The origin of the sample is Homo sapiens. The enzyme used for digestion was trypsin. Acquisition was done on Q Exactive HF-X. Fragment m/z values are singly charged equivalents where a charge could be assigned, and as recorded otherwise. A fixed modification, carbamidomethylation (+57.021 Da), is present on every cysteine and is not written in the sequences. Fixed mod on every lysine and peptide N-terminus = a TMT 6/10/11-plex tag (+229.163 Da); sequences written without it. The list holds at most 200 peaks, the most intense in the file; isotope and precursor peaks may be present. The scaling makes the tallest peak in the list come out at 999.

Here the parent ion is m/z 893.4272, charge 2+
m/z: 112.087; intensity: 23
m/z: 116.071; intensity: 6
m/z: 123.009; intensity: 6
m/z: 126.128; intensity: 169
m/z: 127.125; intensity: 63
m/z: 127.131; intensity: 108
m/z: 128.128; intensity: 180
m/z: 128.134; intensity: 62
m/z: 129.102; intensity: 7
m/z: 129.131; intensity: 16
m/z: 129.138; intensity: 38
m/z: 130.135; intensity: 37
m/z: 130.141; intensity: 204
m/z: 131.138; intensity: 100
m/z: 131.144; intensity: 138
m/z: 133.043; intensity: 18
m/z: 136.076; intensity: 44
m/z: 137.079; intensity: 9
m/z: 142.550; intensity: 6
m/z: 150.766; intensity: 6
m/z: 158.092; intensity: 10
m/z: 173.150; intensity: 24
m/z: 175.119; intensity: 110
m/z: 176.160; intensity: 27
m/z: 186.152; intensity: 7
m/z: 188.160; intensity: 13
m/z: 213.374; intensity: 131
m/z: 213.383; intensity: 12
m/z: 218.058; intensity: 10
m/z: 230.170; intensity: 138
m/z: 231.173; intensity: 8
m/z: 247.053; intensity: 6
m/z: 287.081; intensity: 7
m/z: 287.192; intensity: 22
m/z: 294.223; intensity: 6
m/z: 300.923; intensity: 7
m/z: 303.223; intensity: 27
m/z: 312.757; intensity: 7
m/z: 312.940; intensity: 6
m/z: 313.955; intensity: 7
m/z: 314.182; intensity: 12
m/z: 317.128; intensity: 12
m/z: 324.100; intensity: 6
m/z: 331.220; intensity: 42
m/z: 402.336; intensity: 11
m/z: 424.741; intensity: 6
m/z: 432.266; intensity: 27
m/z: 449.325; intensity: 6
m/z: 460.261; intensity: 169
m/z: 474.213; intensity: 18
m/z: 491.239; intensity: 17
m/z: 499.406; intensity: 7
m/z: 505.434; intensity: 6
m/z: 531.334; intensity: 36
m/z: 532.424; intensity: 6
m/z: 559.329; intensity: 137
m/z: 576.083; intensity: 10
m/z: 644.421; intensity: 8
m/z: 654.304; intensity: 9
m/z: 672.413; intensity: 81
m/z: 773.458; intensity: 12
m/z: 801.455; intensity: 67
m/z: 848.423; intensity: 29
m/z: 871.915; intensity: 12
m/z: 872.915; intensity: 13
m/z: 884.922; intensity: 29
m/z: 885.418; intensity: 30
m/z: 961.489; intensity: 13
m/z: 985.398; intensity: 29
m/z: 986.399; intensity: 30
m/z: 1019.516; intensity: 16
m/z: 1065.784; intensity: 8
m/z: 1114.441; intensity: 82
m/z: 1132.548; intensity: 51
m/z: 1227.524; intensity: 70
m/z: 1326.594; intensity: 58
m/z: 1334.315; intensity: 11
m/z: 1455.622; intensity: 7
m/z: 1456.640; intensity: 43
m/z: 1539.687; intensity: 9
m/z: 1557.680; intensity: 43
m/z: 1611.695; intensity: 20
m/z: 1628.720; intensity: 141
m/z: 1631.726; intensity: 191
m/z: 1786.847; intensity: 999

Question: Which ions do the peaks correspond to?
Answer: 175.12 y1 +R | 491.24 y4 +CGV | 654.30 y5 +Y | 985.40 y8 +CGN | 1114.44 y9 +E | 1227.52 y10 +I | 1326.59 y11 +V | 331.22 b1 +T | 460.26 b2 +E | 559.33 b3 +V | 672.41 b4 +I | 801.46 b5 +E | 961.49 b6 +C | 1132.55 b8 +GN | 158.09 y1-NH3 | 314.18 y3-NH3 | 474.21 y4-NH3 | 303.22 a1 | 432.27 a2 | 531.33 a3 | 644.42 a4 | 773.46 a5 | 317.13 int CGV | 112.09 imm. R-NH3 | 133.04 imm. C(cam) | 136.08 imm. Y | 230.17 cleaved tag | 126.13 reporter ion | 127.13 reporter ion | 127.13 reporter ion | 128.13 reporter ion | 128.13 reporter ion | 129.13 reporter ion | 129.14 reporter ion | 130.14 reporter ion | 130.14 reporter ion | 131.14 reporter ion | 131.14 reporter ion | 137.08 imm. Y M+1 | 231.17 cleaved tag M+1 | 986.40 y8 M+1

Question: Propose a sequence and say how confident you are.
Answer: TEVIECGNYCGVR (firm, 99%)

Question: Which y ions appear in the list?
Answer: y1, y4, y5, y8, y9, y10 and y11.